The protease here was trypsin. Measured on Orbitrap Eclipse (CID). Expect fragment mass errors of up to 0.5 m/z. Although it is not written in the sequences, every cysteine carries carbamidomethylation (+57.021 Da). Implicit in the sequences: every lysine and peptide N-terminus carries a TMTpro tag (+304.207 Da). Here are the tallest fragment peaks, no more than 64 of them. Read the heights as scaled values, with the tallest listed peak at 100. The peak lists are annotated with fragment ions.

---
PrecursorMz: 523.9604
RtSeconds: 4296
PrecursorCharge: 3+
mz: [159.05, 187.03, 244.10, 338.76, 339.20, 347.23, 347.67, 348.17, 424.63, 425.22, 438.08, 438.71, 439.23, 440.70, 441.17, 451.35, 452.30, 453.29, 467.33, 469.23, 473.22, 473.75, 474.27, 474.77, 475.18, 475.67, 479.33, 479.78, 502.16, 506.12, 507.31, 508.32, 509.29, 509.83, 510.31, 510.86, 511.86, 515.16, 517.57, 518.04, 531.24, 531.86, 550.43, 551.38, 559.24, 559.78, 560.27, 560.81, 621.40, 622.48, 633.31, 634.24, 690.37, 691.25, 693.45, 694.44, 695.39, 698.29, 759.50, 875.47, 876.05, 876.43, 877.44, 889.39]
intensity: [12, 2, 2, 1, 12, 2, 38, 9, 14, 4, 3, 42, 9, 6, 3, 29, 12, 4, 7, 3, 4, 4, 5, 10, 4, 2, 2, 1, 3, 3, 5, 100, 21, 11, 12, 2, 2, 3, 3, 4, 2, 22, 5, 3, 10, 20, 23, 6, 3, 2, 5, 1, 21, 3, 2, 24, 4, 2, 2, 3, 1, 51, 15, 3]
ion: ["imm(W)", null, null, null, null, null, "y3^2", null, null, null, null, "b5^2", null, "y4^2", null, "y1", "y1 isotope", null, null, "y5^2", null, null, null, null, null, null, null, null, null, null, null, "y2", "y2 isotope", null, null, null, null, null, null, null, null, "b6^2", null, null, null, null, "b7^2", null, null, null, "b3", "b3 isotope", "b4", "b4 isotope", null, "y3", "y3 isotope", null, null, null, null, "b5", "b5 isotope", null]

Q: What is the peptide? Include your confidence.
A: EQAGWWGK
Conf.: 0.99
Alternative assignments: -

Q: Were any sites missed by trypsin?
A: Count: 0.

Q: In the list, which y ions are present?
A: y1, y2, y3, y4 and y5.

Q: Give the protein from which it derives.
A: Phenylalanine--tRNA ligase beta subunit (pheT, A0ABY3WN90), residues 644 to 651.

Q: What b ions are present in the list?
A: b3, b4, b5, b6 and b7.